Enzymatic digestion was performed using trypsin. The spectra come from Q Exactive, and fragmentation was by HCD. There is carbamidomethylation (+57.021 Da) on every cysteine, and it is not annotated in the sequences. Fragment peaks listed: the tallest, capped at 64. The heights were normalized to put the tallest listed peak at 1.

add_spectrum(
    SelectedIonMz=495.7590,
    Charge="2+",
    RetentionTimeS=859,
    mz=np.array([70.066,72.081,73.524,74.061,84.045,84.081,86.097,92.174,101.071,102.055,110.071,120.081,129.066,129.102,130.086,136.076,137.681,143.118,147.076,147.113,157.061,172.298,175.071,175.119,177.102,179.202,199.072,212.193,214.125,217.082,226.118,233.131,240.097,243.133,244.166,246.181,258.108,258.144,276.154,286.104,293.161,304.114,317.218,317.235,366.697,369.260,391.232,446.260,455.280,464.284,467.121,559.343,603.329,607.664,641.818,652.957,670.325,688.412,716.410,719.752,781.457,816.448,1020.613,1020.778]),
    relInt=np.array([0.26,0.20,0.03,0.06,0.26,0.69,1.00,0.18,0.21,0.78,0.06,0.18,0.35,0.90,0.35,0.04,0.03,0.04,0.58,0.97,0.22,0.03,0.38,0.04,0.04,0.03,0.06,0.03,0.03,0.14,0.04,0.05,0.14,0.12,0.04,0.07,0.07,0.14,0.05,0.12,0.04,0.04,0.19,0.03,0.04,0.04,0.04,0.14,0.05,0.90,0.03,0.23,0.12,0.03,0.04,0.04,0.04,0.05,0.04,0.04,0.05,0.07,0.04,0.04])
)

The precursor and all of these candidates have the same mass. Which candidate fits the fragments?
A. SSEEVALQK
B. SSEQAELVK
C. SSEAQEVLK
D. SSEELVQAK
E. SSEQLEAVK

The answer is E, SSEQLEAVK. Matched b and y ions per candidate: 4 for A, 6 for B, 4 for C, 4 for D and 8 for E.

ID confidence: confident
Identified fragments: Imm-V at 72.08; Imm-E-H2O at 84.05; Imm-K-NH3 at 84.08; Imm-L/I at 86.10; Imm-Q at 101.07; Imm-E at 102.06; y1-H2O at 129.10; y1-NH3 at 130.09; a2 at 147.08; y1 at 147.11; b2-H2O at 157.06; b2 at 175.07; y2 at 246.18; b3-H2O at 286.10; b3 at 304.11; y3 at 317.22; y4 at 446.26; y5 at 559.34; y7 at 816.45